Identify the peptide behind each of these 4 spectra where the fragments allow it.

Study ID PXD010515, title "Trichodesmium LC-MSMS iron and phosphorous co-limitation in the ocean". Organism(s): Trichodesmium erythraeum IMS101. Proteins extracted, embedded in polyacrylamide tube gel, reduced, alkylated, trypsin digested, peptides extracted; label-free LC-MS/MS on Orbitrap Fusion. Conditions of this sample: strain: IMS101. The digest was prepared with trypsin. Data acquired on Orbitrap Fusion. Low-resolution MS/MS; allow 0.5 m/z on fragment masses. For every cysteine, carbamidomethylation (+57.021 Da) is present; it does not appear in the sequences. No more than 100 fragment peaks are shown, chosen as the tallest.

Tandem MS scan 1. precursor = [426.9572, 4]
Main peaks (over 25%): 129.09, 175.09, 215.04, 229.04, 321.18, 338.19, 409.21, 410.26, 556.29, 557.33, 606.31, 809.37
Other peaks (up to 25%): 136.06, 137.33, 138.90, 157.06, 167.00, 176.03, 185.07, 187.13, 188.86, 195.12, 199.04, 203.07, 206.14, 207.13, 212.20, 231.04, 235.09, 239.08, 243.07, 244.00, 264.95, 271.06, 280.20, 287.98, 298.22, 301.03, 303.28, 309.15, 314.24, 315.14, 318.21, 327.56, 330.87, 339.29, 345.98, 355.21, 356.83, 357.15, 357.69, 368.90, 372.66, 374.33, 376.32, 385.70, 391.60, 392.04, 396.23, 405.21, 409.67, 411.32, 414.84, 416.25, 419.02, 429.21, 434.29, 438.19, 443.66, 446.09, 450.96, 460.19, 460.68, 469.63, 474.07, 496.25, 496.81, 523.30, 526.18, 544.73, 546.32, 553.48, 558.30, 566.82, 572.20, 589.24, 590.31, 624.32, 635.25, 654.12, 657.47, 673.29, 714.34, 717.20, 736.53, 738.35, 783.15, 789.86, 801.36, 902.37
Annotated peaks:
136.06 → Y immonium
157.06 → y1-H2O+
175.09 → y1+
321.18 → y2-NH3+
338.19 → y2+
409.21 → y3+
409.67 → b7++
556.29 → y4+
572.20 → b5-NH3+
589.24 → b5+
657.47 → y5+
736.53 → y12-H2O++
Candidates, best first:
1. KSEEDKTETTFAYR (0.99)

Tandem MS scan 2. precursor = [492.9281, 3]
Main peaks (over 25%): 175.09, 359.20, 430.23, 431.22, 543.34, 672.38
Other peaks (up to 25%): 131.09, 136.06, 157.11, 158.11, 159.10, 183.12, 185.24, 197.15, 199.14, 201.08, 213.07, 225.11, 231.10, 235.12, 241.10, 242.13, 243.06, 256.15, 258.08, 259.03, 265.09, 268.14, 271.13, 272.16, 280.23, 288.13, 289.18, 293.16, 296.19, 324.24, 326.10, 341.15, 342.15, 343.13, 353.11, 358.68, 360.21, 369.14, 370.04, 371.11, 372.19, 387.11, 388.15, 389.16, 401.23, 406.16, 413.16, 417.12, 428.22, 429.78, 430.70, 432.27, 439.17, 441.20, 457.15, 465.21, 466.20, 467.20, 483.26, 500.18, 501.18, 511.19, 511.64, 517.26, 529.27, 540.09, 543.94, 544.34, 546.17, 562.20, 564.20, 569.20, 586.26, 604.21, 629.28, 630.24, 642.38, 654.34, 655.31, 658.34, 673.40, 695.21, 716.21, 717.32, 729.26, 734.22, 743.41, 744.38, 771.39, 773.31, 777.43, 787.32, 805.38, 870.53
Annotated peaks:
157.11 → y1-H2O+
175.09 → y1+
242.13 → b2+
271.13 → y2-NH3+
288.13 → y2+
359.20 → y3+
360.21 → y3+ iso1
371.11 → b3+
430.23 → y4+
500.18 → b4+
543.34 → y5+
629.28 → b5-H2O+
654.34 → y6-H2O+
672.38 → y6+
673.40 → y6+ iso1
734.22 → b6+
743.41 → y7+
744.38 → y7+ iso1
805.38 → b7+
Candidates, best first:
1. LQEEFSAELAALR (0.99)

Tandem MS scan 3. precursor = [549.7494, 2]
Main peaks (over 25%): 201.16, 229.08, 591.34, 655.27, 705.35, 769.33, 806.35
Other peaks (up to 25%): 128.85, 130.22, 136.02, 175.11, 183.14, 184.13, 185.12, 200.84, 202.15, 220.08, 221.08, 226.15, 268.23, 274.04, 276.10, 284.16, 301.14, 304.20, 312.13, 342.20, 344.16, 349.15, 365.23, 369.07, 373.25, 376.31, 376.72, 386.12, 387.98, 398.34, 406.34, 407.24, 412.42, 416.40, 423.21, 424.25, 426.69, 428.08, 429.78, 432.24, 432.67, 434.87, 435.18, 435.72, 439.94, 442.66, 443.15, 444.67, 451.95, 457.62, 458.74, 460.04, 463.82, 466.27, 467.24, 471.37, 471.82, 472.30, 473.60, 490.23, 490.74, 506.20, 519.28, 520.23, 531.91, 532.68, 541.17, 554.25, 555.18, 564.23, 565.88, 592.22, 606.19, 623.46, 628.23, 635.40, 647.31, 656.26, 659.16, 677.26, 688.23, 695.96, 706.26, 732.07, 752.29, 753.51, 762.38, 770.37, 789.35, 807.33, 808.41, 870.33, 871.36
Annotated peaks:
175.11 → y1+
201.16 → a2+
229.08 → b2+
276.10 → y2+
312.13 → b3-H2O+
423.21 → y3+
435.72 → y7++
554.25 → y4+
555.18 → y4+ iso1
655.27 → y5+
656.26 → y5+ iso1
752.29 → y6-NH3+
769.33 → y6+
770.37 → y6+ iso1
806.35 → b7-NH3+
807.33 → b7-NH3+ iso1
870.33 → y7+
Candidates, best first:
1. DLTNTMM[Oxidation]TR (0.65)
2. DLTNTM[Oxidation]MTR (0.35)
Too few site-determining ions to place the modification firmly.

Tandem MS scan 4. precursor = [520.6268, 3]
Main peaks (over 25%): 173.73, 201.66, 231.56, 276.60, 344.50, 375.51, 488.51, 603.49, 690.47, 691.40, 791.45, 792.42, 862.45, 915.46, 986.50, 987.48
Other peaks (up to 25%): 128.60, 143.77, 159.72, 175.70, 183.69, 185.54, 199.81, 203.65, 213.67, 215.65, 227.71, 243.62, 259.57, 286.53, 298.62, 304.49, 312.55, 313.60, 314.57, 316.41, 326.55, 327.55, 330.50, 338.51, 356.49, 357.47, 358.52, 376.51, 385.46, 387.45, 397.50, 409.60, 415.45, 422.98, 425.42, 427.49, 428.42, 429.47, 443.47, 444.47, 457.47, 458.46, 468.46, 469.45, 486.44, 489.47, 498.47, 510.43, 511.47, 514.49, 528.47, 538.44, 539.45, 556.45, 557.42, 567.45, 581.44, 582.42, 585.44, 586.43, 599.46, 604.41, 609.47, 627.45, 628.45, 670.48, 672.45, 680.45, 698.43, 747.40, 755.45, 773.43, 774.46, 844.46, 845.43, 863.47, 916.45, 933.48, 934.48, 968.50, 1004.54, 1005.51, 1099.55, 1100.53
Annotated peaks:
375.51 → y3+
385.46 → b8++
425.42 → b4-H2O+
443.47 → b4+
444.47 → b4+ iso1
488.51 → y4+
489.47 → y4+ iso1
538.44 → b5-H2O+
556.45 → b5+
585.44 → y5-H2O+
599.46 → a6+
603.49 → y5+
604.41 → y5+ iso1
609.47 → b6-H2O+
627.45 → b6+
628.45 → b6+ iso1
690.47 → y6+
691.40 → y6+ iso1
698.43 → b7+
791.45 → y7+
792.42 → y7+ iso1
862.45 → y8+
863.47 → y8+ iso1
933.48 → y9+
934.48 → y9+ iso1
1004.54 → y10+
1005.51 → y10+ iso1
Candidates, best first:
1. VTELIAAATSDLVTR (0.99)